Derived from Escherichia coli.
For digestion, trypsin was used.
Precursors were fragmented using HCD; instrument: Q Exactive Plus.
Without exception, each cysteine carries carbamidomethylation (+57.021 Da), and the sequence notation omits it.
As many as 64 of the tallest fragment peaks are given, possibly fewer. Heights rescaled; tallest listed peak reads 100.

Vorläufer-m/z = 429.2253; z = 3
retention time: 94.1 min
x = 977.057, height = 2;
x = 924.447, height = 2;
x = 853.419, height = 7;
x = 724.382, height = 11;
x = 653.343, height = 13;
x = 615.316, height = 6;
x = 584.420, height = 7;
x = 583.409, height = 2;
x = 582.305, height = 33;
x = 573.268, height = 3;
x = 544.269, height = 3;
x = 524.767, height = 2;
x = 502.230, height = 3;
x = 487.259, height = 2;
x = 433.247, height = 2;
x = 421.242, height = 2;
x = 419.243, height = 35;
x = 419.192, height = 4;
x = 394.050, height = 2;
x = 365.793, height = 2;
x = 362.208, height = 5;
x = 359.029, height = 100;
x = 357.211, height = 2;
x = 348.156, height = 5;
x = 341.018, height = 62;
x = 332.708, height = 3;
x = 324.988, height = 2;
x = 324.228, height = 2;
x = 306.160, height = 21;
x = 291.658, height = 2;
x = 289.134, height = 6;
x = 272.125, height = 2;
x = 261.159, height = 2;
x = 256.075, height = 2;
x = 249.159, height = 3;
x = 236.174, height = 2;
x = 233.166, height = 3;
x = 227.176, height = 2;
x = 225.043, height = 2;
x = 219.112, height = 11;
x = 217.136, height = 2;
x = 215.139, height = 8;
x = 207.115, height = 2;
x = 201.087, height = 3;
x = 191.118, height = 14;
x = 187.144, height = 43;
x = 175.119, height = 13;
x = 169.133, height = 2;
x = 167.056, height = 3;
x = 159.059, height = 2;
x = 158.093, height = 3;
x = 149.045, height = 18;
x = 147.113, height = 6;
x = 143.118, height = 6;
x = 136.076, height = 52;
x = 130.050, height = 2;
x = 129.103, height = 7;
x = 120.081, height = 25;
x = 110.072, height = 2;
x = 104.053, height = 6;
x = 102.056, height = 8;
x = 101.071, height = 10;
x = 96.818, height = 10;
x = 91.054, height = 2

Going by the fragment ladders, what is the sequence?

A precursor at m/z 429.2253 with charge 3+ means a neutral mass of 1284.654 Da.

y ions in order from the C-terminus, measured from water plus a proton (19.018):
y1 175.119: +156.101 = R
y2 306.160: +131.041 = M
y3 419.243: +113.083 = L/I
y4 582.305: +163.062 = Y
y5 653.343: +71.038 = A
y6 724.382: +71.039 = A
y7 853.419: +129.037 = E
Last y ion to whole peptide (MH+): 432.24 = an unread stretch

b ladder, starting at 1.007 for a proton, read from the N-terminus:
b2 215.139: +214.132 = a gap that may be L/I + T (this step gives no order)
b3 362.208: +147.069 = F
b4 433.247: +71.039 = A

So far the sequence reads (214.132 Da)FAEAAYLMR, with masses in place of the unread parts. L = Leu or Ile.

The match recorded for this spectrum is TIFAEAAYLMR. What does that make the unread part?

TI weighs 214.132, for the gap of 214.132.
Peptide mass: 1284.654 Da (calculated).

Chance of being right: 99%
Ions assigned:
136.08: imm Y
187.14: a2
419.24: y3
582.31: y4
120.08: imm F
306.16: y2
191.12: internal FA-CO
653.34: y5
175.12: y1
219.11: internal FA
724.38: y6
102.06: imm E
215.14: b2
853.42: y7
104.05: imm M
289.13: y2-NH3
615.32: b6-H2O
348.16: internal FAE
362.21: b3
419.19: internal FAEA
158.09: y1-NH3
233.17: internal IF-CO
201.09: internal AE
291.66: y4^2
272.13: internal AEA
433.25: b4
261.16: internal IF